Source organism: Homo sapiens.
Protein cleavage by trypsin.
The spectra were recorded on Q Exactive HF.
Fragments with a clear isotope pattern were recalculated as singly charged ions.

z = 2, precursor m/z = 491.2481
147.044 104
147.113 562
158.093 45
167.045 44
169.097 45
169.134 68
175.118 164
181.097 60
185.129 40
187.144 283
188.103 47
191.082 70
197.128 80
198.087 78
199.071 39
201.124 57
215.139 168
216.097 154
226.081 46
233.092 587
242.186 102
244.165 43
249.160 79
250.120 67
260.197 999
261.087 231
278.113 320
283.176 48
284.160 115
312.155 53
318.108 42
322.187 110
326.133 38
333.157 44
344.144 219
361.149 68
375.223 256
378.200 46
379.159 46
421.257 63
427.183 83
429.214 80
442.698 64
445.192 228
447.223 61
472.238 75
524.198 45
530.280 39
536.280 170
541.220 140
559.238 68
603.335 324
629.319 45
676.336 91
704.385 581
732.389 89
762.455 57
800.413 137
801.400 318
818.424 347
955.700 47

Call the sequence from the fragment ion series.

The precursor ion (m/z 491.2481, charge 2+) has a neutral mass of 980.482 Da.

For the y series, read from the C-terminus and start from water plus a proton (19.018):
y1 147.113: +128.095 = K
y2 260.197: +113.084 = L/I
y3 375.223: +115.026 = D
y5 603.335: +228.112 = tentatively D + L/I, or E + V, or M + P, order unknown
y6 704.385: +101.050 = T
y7 818.424: +114.039 = N
From the last y ion to the intact peptide (MH+): 163.06 = Y

b ladder from the N-terminus, baseline proton = 1.007:
b2 278.113: +277.106 = tentatively N + Y, order unknown
b3 379.159: +101.046 = T

Reading, N- to C-terminus: YNT[gap 228.112]DLK (unresolved stretches are given as masses). L is written for L/I.

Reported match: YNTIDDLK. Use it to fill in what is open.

ID weighs 228.111, for the gap of 228.112.
Peptide mass: 980.481 Da (calculated).

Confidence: 0.99
Fragment assignments: 147.113 (y1), 260.197 (y2), 375.223 (y3), 603.335 (y5), 704.385 (y6), 818.424 (y7), 278.113 (b2), 379.159 (b3), 242.186 (y2-H2O), 472.238 (y4-H2O), 800.413 (y7-H2O), 801.400 (y7-NH3), 261.087 (b2-NH3), 361.149 (b3-H2O), 250.120 (a2), 187.144 (internal-TI-CO), 188.103 (internal-NT-CO), 197.128 (internal-TI-H2O), 198.087 (internal-NT-H2O), 215.139 (internal-TI), 216.097 (internal-NT), 344.144 (internal-IDD), 445.192 (internal-TIDD)